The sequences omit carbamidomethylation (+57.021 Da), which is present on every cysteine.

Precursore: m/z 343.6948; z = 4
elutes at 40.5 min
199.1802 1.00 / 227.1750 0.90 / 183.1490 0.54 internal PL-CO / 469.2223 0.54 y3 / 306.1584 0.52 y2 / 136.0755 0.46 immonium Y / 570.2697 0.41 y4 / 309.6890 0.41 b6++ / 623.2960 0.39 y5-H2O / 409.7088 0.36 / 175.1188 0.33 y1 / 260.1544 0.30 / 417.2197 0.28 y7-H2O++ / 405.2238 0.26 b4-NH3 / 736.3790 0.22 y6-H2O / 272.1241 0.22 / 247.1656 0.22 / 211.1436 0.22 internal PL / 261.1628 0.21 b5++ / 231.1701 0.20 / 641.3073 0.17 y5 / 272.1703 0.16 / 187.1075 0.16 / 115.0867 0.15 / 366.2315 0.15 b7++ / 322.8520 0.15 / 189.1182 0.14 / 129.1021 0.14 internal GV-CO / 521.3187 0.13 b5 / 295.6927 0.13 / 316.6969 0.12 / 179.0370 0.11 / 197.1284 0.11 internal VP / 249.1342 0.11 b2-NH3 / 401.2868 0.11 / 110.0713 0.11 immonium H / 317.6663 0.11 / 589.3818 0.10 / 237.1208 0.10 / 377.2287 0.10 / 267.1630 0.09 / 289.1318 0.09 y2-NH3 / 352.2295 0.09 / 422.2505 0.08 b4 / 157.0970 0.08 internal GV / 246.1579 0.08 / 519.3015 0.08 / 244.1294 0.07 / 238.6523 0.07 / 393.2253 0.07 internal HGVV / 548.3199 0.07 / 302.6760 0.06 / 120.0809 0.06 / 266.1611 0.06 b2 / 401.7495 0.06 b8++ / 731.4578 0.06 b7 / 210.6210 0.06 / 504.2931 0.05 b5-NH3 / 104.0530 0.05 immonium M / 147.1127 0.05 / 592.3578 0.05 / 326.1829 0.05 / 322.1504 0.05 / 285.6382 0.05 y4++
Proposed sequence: KHGVVPLATYMR
Probability correct: 99%
Elemental formula: C62H102N18O15S
Error: +0.6 ppm
Matched intensity: 53%
Cleavages seen: 9 of 11
Source protein: Large ribosomal subunit protein eL21 (RPL21, P46778)
Protein positions: 21-32
Taxon: Homo sapiens
Neutral mass: 1370.750 Da
Residues whose order the peaks leave open: K1-H2, G3-V4

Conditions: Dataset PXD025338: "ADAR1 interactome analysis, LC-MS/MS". In terms of species, the sample is from Homo sapiens. Conditions of this sample: strain: HEK-293T; material: cells. Proteolysis was carried out with trypsin. The fragmentation method was HCD, and the measurements were made on Q Exactive.